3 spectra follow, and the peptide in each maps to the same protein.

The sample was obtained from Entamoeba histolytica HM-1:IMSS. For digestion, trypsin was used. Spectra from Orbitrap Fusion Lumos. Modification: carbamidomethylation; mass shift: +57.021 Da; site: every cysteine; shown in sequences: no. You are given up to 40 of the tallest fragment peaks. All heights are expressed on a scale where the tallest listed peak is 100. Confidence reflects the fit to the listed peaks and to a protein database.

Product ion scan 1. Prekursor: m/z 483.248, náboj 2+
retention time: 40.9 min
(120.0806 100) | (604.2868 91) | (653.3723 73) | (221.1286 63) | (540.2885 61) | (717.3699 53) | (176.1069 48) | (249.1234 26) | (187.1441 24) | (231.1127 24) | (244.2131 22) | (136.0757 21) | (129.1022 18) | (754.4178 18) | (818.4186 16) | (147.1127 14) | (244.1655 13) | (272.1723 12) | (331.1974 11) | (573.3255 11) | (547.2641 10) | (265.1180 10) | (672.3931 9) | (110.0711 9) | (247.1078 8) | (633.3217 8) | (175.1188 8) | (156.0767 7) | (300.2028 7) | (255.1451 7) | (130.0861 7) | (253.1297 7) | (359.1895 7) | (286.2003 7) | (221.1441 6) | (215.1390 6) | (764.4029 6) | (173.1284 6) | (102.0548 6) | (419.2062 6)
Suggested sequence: FTIGQM[+15.9949]PR, 99%
Marked peaks:
imm(F): 120.0806
y(5): 604.2868
y(6)-CH4SO: 653.3723
a(2): 221.1286
y(5)-CH4SO: 540.2885
y(6): 717.3699
b(2): 249.1234
internal TI-CO: 187.1441
b(2)-H2O: 231.1127
y(7)-CH4SO: 754.4178
y(7): 818.4186
y(2): 272.1723
y(4): 547.2641
y(1): 175.1188
y(2)-NH3: 255.1451
y(6)²⁺: 359.1895
internal TI: 215.1390
y(3): 419.2062

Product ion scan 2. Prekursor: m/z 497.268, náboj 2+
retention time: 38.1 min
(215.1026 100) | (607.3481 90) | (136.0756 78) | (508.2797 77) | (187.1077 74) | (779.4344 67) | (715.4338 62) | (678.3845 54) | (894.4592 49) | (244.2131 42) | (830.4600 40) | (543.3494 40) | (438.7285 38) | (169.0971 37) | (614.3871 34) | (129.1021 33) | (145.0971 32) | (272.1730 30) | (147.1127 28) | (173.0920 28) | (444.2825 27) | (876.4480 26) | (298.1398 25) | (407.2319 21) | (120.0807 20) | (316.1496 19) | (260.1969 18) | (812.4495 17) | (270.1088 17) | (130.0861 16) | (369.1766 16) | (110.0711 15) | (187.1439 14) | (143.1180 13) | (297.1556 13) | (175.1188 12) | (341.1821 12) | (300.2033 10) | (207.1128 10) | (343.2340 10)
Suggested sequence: VDTAVTM[+15.9949]LK, 99%
Marked peaks:
b(2): 215.1026
y(5): 607.3481
y(4): 508.2797
a(2): 187.1077
y(7): 779.4344
y(7)-CH4SO: 715.4338
y(6): 678.3845
y(8): 894.4592
y(8)-CH4SO: 830.4600
y(5)-CH4SO: 543.3494
y(8)-H2O²⁺: 438.7285
y(6)-CH4SO: 614.3871
y(1)-H2O: 129.1021
internal TA-CO: 145.0971
y(1): 147.1127
internal TA: 173.0920
y(4)-CH4SO: 444.2825
y(8)-H2O: 876.4480
b(3)-H2O: 298.1398
y(3): 407.2319
b(3): 316.1496
y(2): 260.1969
y(1)-NH3: 130.0861
b(4)-H2O: 369.1766
y(3)-CH4SO: 343.2340

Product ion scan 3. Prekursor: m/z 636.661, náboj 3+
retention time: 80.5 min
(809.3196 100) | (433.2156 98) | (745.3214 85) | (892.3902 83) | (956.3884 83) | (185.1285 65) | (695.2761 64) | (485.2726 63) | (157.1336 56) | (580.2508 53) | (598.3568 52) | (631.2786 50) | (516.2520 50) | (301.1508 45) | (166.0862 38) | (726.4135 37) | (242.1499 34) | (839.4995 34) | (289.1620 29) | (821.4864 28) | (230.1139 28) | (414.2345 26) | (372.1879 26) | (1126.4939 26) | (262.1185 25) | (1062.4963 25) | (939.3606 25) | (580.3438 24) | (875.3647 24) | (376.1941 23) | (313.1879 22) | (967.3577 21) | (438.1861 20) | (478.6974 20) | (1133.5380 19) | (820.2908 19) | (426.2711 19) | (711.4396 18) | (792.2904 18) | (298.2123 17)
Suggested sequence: LATQAILAGIFNDM[+15.9949]GSGGR, 99%
Marked peaks:
y(8): 809.3196
y(5): 433.2156
y(8)-CH4SO: 745.3214
y(9)-CH4SO: 892.3902
y(9): 956.3884
b(2): 185.1285
y(7): 695.2761
b(5): 485.2726
a(2): 157.1336
y(6): 580.2508
b(6): 598.3568
y(7)-CH4SO: 631.2786
y(6)-CH4SO: 516.2520
internal ATQ: 301.1508
internal LAG: 242.1499
b(9): 839.4995
y(3): 289.1620
b(9)-H2O: 821.4864
internal TQ: 230.1139
b(4): 414.2345
internal ATQA: 372.1879
y(11): 1126.4939
internal FN: 262.1185
y(11)-CH4SO: 1062.4963
y(9)-NH3: 939.3606
b(6)-H2O: 580.3438
y(4): 376.1941
internal QAI: 313.1879
y(9)²⁺: 478.6974
y(12)-CH4SO: 1133.5380
internal QAIL: 426.2711
b(7): 711.4396
y(8)-NH3: 792.2904
internal AIL: 298.2123

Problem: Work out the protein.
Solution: proteasome endopeptidase complex (EHI_148040, C4LSX4).

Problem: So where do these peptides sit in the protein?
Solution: FTIGQMPR (95-102), VDTAVTMLK (103-111), LATQAILAGIFNDMGSGGR (181-199).

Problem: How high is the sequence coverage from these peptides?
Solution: In residues: 36 of 262, or 14%.